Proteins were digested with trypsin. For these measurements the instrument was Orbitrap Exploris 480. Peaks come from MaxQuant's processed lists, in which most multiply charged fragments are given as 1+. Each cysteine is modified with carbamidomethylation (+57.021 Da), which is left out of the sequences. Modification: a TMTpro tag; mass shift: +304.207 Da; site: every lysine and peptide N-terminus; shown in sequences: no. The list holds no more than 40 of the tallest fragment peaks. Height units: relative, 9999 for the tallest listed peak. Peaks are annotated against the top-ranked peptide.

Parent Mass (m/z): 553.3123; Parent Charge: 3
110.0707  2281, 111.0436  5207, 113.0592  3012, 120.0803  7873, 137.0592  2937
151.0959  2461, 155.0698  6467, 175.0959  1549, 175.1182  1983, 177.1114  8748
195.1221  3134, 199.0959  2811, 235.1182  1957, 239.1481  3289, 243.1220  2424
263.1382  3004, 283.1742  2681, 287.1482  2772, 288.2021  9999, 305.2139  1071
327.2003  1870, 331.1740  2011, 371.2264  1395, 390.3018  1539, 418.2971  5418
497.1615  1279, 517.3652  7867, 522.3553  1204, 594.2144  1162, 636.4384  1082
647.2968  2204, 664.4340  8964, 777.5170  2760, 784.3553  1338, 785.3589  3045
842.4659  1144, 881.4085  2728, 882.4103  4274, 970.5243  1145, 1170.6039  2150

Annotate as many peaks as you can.
175.1182	y1 +R
288.2021	y2 +L
647.2968	y5 +EDD
784.3553	y6 +H
881.4085	y7 +P
418.2971	b1 +I
517.3652	b2 +V
664.4340	b3 +F
777.5170	b4 +L
390.3018	a1
636.4384	a3
235.1182	int(PH)
497.1615	int(HEDD)
594.2144	int(PHEDD)
110.0707	immonium H
120.0803	immonium F
305.2139	tag ion

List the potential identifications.
IVFLPHEDDLR
ID confidence: very strong

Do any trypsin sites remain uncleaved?
No, none.

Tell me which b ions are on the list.
b1, b2, b3 and b4.

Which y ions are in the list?
y1, y2, y5, y6 and y7.